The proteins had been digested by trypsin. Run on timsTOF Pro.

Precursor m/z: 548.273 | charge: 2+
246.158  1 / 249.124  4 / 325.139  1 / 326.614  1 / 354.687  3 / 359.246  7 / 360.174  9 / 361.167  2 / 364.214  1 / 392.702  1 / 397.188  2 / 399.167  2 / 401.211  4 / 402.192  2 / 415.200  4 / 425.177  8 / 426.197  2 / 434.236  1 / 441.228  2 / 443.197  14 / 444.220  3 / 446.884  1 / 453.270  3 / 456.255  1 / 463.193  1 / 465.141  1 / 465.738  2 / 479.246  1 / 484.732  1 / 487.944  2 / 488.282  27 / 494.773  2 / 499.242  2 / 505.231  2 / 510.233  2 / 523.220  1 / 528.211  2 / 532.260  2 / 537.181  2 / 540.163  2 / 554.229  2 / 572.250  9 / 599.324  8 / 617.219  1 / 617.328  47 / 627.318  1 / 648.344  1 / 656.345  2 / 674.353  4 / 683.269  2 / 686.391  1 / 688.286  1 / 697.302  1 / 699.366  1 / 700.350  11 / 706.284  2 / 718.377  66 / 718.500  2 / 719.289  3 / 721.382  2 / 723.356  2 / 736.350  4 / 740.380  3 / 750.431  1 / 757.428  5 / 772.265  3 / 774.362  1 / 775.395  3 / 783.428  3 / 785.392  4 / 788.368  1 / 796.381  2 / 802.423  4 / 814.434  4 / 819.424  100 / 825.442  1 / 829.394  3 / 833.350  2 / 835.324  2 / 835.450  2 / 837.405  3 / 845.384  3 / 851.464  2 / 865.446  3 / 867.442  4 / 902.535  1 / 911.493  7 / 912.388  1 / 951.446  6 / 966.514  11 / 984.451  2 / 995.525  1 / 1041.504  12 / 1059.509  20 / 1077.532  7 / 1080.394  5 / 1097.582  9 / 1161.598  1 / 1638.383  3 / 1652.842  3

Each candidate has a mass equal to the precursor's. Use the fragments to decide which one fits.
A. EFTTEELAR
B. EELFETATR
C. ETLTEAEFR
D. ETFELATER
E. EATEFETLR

A fits best. Matched ions (b and y): 6 for A, 0 for B, 2 for C, 2 for D and 0 for E.

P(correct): 0.99
What each peak is: {"y2": 246.158, "a2": 249.124, "y3": 359.246, "y7-H2O++": 401.211, "y4": 488.282, "y5-H2O": 599.324, "y5": 617.328, "y6": 718.377, "b6-H2O": 719.289, "y7": 819.424}